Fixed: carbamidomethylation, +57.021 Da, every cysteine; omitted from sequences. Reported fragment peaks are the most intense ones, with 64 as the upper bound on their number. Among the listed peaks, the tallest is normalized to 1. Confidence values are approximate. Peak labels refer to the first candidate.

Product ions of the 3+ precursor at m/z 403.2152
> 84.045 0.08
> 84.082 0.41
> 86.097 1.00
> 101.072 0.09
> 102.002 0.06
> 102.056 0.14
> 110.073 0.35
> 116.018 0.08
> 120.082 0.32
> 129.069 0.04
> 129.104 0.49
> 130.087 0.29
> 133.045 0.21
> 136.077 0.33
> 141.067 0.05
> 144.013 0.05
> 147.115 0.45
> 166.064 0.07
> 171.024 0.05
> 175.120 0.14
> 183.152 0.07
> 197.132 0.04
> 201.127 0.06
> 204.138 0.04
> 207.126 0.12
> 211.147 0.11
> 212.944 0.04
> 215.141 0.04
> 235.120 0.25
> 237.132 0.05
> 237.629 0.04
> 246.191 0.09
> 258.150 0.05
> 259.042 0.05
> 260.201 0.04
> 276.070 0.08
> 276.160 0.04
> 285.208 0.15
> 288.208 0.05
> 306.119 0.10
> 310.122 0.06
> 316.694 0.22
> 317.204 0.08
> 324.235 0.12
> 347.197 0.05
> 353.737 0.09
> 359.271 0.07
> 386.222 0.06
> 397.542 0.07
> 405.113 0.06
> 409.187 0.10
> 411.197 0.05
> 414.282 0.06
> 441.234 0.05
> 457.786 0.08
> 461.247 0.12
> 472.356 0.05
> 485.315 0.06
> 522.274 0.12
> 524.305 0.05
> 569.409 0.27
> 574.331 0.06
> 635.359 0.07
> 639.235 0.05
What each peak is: 147.115 y1, 359.271 y3, 472.356 y4, 569.409 y5, 285.208 y5^2+, 353.737 y6^2+, 524.305 y9^2+, 276.070 b2, 405.113 b3, 639.235 b5, 129.104 y1-H2O, 130.087 y1-NH3, 457.786 y8-H2O^2+, 133.045 a1, 397.542 precursor-NH3^3+, 324.235 PLL internal, 84.045 imm E-H2O, 84.082 imm K-NH3, 86.097 imm L/I, 102.056 imm E, 110.073 imm H
Suggested sequence: CDEPHPLLVK, probability 99%
Modified residues: only the fixed ones
Precursor error: +14.1 ppm
Source protein: Replication factor C subunit 2 (RFC2, P35250)
Species: Homo sapiens
Residues whose order the peaks leave open: L8-V9

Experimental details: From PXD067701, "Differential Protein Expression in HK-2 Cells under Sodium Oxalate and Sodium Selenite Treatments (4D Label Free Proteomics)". Sample from Homo sapiens. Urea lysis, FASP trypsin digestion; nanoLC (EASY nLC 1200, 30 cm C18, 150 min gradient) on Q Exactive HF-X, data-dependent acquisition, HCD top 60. Experimental condition: strain: HK-2; material: cells; treatment: sodium oxalate. Proteolysis: trypsin. Tandem mass spectra were obtained by HCD.